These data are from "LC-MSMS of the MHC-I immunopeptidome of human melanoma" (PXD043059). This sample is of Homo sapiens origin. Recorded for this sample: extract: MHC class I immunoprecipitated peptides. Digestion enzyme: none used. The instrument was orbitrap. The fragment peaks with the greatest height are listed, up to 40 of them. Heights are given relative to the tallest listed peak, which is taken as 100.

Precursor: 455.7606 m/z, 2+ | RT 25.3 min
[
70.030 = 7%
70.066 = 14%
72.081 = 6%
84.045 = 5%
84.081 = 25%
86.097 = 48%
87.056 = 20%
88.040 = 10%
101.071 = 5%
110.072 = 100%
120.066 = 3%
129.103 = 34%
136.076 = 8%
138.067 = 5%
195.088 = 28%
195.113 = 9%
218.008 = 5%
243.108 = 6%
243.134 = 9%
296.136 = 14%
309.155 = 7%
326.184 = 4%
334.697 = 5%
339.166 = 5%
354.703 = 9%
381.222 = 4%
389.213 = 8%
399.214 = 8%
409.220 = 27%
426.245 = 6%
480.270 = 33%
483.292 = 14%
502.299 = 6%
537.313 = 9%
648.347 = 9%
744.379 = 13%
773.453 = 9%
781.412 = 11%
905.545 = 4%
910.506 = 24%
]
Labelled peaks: imm Q-NH3 (84.045), imm K-NH3 (84.081), imm L/I (86.097), imm N (87.056), imm Q (101.071), imm H (110.072), b(2) (195.088), internal-NQ (243.108), y(2)-NH3 (243.134), b(3) (296.136), b(6)++ (326.184), a(4) (381.222), b(4) (409.220), y(4) (502.299), b(5) (537.313), y(7) (773.453), precursor (910.506)
Proposed sequence: HGTIKNQL, near certain
Elemental formula: C39H67N13O12
Matched intensity: 59%
From protein: Condensin-2 complex subunit G2 (NCAPG2, Q86XI2)
Protein's organism: Homo sapiens
Measured neutral mass: 909.507 Da
Order not shown by the fragments: Q7-L8